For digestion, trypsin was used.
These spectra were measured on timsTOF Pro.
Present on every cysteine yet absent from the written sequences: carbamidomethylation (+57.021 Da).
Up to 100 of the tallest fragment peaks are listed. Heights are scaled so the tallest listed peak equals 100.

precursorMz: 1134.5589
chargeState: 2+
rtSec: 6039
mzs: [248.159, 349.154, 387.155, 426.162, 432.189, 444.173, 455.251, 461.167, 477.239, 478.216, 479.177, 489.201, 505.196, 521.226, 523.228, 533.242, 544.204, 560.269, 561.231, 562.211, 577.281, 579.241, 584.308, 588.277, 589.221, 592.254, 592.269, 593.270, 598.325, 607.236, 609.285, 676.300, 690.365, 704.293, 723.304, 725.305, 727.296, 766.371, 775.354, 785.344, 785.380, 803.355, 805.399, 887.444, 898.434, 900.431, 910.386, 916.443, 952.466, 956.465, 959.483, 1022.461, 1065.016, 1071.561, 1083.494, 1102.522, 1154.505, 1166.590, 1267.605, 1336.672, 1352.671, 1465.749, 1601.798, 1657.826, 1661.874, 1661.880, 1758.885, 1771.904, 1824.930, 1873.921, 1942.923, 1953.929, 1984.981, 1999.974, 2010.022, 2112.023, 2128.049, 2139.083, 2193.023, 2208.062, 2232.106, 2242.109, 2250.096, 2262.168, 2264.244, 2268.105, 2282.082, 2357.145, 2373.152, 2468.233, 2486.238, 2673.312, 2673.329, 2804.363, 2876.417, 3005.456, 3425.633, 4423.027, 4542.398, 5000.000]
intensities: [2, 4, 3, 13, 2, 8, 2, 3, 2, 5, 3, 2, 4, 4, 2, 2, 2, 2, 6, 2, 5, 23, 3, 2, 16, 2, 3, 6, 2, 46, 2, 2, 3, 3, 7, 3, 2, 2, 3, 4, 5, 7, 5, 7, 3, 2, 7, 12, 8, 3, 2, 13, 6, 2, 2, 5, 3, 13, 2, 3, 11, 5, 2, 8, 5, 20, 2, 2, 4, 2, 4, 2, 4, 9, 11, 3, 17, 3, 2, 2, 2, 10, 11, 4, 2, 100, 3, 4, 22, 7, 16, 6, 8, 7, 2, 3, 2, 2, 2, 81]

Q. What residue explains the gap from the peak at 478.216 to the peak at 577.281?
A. The match is valine (V): gap 99.065, residue mass 99.068.

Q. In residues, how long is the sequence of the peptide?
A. Peptide length = 19 residues.

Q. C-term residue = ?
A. Lysine, i.e. K.

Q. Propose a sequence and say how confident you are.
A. EEQGYPLLWTIFDVVDDTK
Reliability: 0.99

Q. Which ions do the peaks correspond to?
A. [(2268.105, "prec"), (607.236, "b5"), (579.241, "a5"), (1661.880, "y14"), (589.221, "b5-H2O"), (426.162, "b4-H2O"), (2010.022, "y17"), (444.173, "b4"), (478.216, "y4"), (577.281, "y5"), (1824.930, "y15"), (2139.083, "y18"), (704.293, "b6"), (387.155, "b3"), (248.159, "y2")]

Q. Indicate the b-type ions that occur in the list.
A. b3, b4, b5 and b6.